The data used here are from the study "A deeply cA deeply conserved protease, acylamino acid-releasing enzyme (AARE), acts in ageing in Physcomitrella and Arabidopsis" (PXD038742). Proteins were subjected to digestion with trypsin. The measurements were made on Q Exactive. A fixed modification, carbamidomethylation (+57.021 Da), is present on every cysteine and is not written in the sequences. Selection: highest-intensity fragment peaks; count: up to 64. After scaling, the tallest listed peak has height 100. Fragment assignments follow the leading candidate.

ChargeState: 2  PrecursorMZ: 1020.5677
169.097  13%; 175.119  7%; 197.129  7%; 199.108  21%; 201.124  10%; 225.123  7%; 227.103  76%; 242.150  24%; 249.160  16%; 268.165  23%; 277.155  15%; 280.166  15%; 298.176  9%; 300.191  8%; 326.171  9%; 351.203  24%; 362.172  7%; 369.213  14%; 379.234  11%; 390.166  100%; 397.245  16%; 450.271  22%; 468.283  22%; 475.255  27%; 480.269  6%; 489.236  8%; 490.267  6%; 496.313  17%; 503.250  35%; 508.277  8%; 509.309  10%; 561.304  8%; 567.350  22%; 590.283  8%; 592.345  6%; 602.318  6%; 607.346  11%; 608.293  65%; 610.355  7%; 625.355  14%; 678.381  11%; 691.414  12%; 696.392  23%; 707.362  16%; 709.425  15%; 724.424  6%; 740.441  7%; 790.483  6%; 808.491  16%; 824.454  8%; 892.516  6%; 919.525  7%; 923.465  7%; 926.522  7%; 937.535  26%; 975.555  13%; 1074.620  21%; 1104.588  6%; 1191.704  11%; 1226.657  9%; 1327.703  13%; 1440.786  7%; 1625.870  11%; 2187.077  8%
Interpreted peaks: 201.124 is y2-H2O+, 225.123 is b2-NH3+, 242.150 is b2+, 268.165 is internal PAV, 280.166 is internal PVT-H2O, 298.176 is internal PVT, 300.191 is internal VTV, 326.171 is internal VEP, 369.213 is internal PAVT, 390.166 is internal PEY, 397.245 is internal PVTV, 468.283 is internal PAVTV, 489.236 is internal VPEY, 496.313 is internal PVTVV, 503.250 is internal PEYL, 509.309 is b5+, 567.350 is internal PAVTVV, 590.283 is y5-H2O+, 592.345 is b6-H2O+, 608.293 is y5+, 610.355 is b6+, 691.414 is b7-H2O+, 707.362 is y6+, 709.425 is b7+, 790.483 is b8-H2O+, 808.491 is b8+, 919.525 is b9-H2O+, 937.535 is b9+
Call: IQPAVTVVEPVTVVPEYLS, fairly high, 90%
Modified residues: none
Chemical formula: C95H154N20O29
Calculated monoisotopic mass: 2039.1191 Da
Cleavages seen: 8 of 18
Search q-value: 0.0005
Neutral mass: 2039.121 Da
Order not fixed by the main ion series: I1-Q2, P3-V5, P10-V13, P15-S19